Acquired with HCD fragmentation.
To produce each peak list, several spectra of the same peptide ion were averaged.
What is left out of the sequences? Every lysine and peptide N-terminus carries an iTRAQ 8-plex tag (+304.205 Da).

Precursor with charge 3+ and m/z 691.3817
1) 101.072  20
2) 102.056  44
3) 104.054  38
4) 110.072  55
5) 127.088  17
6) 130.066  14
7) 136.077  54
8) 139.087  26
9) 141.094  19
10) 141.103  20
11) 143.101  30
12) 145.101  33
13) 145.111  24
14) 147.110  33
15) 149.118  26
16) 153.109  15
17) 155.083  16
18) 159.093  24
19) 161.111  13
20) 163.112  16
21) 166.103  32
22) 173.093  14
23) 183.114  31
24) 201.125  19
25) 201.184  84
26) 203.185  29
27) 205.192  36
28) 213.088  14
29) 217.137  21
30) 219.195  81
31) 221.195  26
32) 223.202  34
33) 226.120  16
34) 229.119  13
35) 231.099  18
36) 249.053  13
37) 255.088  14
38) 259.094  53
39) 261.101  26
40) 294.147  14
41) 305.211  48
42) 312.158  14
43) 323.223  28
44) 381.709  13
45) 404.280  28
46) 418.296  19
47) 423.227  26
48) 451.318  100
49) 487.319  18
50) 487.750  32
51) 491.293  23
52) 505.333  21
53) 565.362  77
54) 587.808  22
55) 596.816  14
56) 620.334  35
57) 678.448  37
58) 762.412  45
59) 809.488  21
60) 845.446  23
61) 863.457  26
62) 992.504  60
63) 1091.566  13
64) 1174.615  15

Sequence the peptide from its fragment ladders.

The precursor has m/z 691.3817 and charge 3+, which gives a neutral mass of 2071.123 Da.

Take water plus a proton (19.018) as the start and read the y series from the C-terminus:
y1 451.318: +432.300 = K(+304.21)
y2 565.362: +114.044 = N
y3 678.448: +113.086 = L/I
y4 809.488: +131.040 = M
Remainder from the last y ion to MH+: 1262.64 = residues not identified by this step

With a proton (1.007) as the starting point, the b ladder from the N-terminus reads:
b1 491.293: +490.286 = W with the terminal +304.21
b2 620.334: +129.041 = E
b4 762.412: +142.078 = possibly A + A
b5 863.457: +101.045 = T
b6 992.504: +129.047 = E
b7 1091.566: +99.062 = V

Given the precursor mass, the b ion at 1091.566 and the y ion at 809.488 break bonds that are 172.08 apart: possibly A + T (order not shown)

Putting the steps together: WE[142.078]TEV[172.08]MLNK. This is not a full sequence. Leu and Ile weigh the same, so both are written L.

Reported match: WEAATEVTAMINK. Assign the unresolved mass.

- AA: calculated 142.074, observed 142.078
- TA: calculated 172.085, observed 172.08
Whole peptide: calculated 2071.123 Da, measured 2071.123.

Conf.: near certain
Fragment matches: imm E = 102.056 | imm M = 104.054 | imm W = 159.093 | intact tag = 305.211 | y(1)+ = 451.318 | b(1)+ = 491.293 | y(2)+ = 565.362 | b(2)+ = 620.334 | y(3)+ = 678.448 | b(4)+ = 762.412 | y(4)+ = 809.488 | b(5)-H2O+ = 845.446 | b(5)+ = 863.457 | b(6)+ = 992.504 | b(7)+ = 1091.566 | b(8)-H2O+ = 1174.615